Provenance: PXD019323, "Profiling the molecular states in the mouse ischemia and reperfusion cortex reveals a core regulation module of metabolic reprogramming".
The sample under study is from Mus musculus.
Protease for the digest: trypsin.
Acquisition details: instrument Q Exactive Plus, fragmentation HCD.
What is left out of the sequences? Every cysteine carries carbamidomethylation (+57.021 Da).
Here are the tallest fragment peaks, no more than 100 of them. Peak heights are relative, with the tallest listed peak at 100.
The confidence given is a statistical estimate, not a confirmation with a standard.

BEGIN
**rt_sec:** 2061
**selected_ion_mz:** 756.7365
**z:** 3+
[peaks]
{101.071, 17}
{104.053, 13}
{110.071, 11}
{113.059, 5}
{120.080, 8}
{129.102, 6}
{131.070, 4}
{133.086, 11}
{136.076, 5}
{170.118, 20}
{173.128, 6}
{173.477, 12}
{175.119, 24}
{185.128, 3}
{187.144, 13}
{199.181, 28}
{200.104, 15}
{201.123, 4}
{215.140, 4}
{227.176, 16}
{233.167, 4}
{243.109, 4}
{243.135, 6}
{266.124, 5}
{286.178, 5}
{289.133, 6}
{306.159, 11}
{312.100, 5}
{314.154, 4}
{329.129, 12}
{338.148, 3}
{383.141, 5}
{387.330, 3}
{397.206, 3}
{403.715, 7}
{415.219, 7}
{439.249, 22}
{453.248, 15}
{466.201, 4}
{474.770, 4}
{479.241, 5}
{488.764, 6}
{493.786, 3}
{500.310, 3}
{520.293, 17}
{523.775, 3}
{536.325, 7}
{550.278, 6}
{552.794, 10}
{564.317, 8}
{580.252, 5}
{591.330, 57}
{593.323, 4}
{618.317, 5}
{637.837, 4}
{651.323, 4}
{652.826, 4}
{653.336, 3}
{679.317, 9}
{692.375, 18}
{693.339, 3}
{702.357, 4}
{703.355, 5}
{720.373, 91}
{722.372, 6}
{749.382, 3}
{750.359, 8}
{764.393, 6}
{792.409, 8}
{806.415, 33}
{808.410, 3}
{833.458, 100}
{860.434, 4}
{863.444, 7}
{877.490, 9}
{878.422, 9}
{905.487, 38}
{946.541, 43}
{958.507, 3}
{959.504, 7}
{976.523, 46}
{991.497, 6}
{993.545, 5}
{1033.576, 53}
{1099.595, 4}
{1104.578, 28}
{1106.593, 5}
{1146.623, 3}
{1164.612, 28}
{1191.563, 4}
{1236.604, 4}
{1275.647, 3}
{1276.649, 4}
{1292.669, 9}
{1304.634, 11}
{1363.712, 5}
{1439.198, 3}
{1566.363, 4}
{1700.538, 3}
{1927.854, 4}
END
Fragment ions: 175.119 is y1 +R; 306.159 is y2 +M; 520.293 is y3 +K[hydroxyisobutyryl]; 591.330 is y4 +A; 720.373 is y5 +E; 833.458 is y6 +I; 946.541 is y7 +L; 1033.576 is y8 +S; 1164.612 is y9 +M; 1292.669 is y10 +Q; 1363.712 is y11 +A; 227.176 is b2 +IL; 564.317 is b5 +EAH; 692.375 is b6 +Q; 806.415 is b7 +N; 403.715 is b7++; 905.487 is b8 +V; 453.248 is b8++; 976.523 is b9 +A; 488.764 is b9++; 1104.578 is b10 +Q; 552.794 is b10++; 618.317 is b11++ +M; 289.133 is y2-NH3; 702.357 is y5-H2O; 1275.647 is y10-NH3; 637.837 is y10-H2O++; 958.507 is b9-H2O; 959.504 is b9-NH3; 1304.634 is b12-H2O; 652.826 is b12-H2O++; 199.181 is a2; 877.490 is a8; 173.128 is int SL-CO; 200.104 is int AQ; 201.123 is int SL; 215.140 is int LE-CO; 243.109 is int QN; 243.135 is int LE; 266.124 is int HQ; 286.178 is int AK[hydroxyisobutyryl]; 338.148 is int EAH; 397.206 is int EAK[hydroxyisobutyryl]-H2O; 415.219 is int EAK[hydroxyisobutyryl]; 101.071 is imm(Q); 104.053 is imm(M); 110.071 is imm(H); 1276.649 is y10-NH3 M+1
Possible peptides:
1) ILEAHQNVAQMSLIEAK[hydroxyisobutyryl]MR | 0.90
PTMs: hydroxyisobutyrylation on K17 | Chemical formula: C97H166N28O30S2 | Theoretical neutral mass: 2267.1766 Da | Error: +4.9 ppm | Share of listed intensity explained: 73% | Cleavages seen: 15 of 18 | Source protein: Fermitin family homolog 2 (Fermt2, Q8CIB5) | Location: 539-557 | Species: Mus musculus | Neutral mass: 2267.188 Da